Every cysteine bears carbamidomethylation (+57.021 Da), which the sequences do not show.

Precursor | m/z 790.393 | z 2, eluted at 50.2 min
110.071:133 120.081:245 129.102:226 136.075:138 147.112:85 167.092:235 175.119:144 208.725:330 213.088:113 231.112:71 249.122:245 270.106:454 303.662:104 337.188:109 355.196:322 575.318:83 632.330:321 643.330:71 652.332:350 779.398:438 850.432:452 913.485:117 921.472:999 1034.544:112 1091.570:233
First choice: EFPDGIAAFGTDALR
Confidence in the match: 0.99
Theoretical neutral mass: 1578.7678 Da | Intensity explained: 68% | Bonds covered: 9 of 14 | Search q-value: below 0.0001 | Residues whose order the peaks leave open: E1-F2, P3-D4, T11-L14
Explained peaks: 120.081 (immonium F), 175.119 (y1), 249.122 (a2), 270.106 (int(PDG)), 575.318 (y5), 632.330 (y6), 643.330 (y13-H2O(2+)), 652.332 (y13(2+)), 779.398 (y7), 850.432 (y8), 921.472 (y9), 1034.544 (y10), 1091.570 (y11)

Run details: Organism: Burkholderia sp. H5.7(2011). The sample: strain: SRS-46; genome: SAMN08567954; material: cells; treatment: uranyl nitrate; dose: 1000 µM uranium; time: 1 day; medium: 4 M medium with 0.04% yeast extract. The protease here was trypsin. These spectra were measured on Q Exactive.